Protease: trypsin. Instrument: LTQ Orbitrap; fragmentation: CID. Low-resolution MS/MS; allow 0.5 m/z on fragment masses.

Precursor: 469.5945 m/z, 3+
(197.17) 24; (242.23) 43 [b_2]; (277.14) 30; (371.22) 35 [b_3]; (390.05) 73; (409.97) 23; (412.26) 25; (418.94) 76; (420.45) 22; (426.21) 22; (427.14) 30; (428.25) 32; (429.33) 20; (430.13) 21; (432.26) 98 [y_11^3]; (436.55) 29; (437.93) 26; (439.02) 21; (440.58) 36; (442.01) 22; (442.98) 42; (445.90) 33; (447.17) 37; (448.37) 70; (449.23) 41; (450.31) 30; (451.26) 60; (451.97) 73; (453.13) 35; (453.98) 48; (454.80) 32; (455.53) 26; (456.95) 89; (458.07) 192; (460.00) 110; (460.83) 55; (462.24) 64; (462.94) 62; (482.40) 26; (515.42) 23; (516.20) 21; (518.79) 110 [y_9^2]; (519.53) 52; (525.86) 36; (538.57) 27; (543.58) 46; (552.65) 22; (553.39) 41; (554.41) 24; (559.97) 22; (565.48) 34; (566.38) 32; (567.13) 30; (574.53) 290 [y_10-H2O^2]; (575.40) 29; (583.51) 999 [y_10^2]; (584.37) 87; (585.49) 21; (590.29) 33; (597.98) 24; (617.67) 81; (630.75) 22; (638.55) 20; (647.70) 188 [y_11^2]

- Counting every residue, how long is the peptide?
  Its length is 12 residues.

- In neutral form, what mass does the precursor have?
  1405.762 Da. Working: subtract the proton mass 1.00728 from the m/z, then multiply by 3.

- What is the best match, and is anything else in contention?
  IKELSGPEYSRK [secure]

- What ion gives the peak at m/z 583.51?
  At m/z 583.51: y_10^2, corresponding to the last 10 residues (ELSGPEYSRK), charge 2+.

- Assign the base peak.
  m/z 583.51 is assigned as y_10^2, that is, the last 10 residues (ELSGPEYSRK), charge 2+.